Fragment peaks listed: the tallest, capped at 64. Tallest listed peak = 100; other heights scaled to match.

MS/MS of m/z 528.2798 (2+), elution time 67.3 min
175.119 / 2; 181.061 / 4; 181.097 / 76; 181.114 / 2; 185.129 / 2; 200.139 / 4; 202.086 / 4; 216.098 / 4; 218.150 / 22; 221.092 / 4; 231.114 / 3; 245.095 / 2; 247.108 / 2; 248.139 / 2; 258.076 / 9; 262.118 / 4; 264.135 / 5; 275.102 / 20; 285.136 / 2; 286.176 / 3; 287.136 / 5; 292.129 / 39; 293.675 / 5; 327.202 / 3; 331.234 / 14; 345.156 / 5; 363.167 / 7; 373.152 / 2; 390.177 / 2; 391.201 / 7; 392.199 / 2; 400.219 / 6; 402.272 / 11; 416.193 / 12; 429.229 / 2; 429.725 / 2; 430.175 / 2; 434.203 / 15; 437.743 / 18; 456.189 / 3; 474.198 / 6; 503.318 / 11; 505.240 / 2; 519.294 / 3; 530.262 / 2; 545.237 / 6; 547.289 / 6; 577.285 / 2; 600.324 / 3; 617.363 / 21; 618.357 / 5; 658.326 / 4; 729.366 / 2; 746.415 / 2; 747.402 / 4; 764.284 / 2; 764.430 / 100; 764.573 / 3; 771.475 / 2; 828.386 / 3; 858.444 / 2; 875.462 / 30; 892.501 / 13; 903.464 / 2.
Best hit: YQFNTAIAK
Est. probability: 99%
Competing matches: nothing close
Formula: C49H74N12O14 | Mass error: +0.3 ppm | Backbone bonds with an ion: 6 of 8 | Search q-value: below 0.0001
Interpreted peaks:
ion	m/z
y(2)	218.150
y(3)	331.234
y(4)	402.272
y(5)	503.318
y(6)	617.363
y(7)	764.430
b(2)	292.129
y(2)-H2O	200.139
y(7)-H2O	746.415
y(7)-NH3	747.402
y(8)-NH3	875.462
y(8)-H2O++	437.743
b(2)-NH3	275.102
a(2)	264.135
int. AI	185.129
int. NT	216.098
int. FN	262.118
int. TAI	286.176
int. NTA	287.136
int. FNT-H2O	345.156
int. FNT	363.167
int. QFN	390.177
int. NTAI	400.219
int. FNTA	434.203

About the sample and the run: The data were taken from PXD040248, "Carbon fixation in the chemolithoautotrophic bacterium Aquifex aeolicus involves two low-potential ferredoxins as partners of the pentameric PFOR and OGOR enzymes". The sample is from Aquifex aeolicus. Experimental condition: strain: VF5; material: cells; medium: SME mineral medium with H2/CO2 and thiosulfate; time: late exponential phase; extract: soluble fraction. Digestion protease: trypsin. Tandem mass spectra were obtained on Q Exactive by means of HCD fragmentation.